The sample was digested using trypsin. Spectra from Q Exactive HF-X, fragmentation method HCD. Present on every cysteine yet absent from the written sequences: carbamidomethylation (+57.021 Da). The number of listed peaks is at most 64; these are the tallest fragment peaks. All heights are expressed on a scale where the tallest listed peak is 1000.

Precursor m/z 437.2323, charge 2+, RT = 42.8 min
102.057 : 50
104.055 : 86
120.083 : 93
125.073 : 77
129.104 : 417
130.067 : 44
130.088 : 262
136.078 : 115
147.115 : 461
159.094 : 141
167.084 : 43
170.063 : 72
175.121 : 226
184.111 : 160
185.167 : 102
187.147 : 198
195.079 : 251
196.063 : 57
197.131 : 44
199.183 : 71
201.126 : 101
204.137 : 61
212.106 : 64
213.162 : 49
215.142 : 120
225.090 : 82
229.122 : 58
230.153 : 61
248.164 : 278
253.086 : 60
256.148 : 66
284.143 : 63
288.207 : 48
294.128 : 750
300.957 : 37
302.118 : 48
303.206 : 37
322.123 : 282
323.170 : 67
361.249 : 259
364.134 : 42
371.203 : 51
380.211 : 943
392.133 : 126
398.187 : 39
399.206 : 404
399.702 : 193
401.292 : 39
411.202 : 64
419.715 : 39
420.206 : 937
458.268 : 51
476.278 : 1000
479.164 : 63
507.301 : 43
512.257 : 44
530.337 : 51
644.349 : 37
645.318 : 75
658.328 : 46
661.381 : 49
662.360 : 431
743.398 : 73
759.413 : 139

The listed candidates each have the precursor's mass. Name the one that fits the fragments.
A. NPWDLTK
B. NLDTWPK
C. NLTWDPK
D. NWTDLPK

NPWDLTK, candidate A. For the b and y ions, the match counts are 9 for A, 3 for B, 3 for C and 3 for D.

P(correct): 99%
Annotation:
  129.104 y1-H2O
  130.088 y1-NH3
  147.115 y1
  159.094 imm. W
  184.111 a2
  187.147 internal-LT-CO
  195.079 b2-NH3
  197.131 internal-LT-H2O
  201.126 internal-DL-CO
  212.106 b2
  215.142 internal-LT
  229.122 internal-DL
  230.153 y2-H2O
  248.164 y2
  256.148 internal-PW-CO
  284.143 internal-PW
  302.118 internal-WD
  323.170 y5-NH3++
  361.249 y3
  371.203 y6-H2O++
  380.211 y6++
  398.187 b3
  458.268 y4-H2O
  476.278 y4
  512.257 internal-PWDL
  644.349 y5-H2O
  662.360 y5
  759.413 y6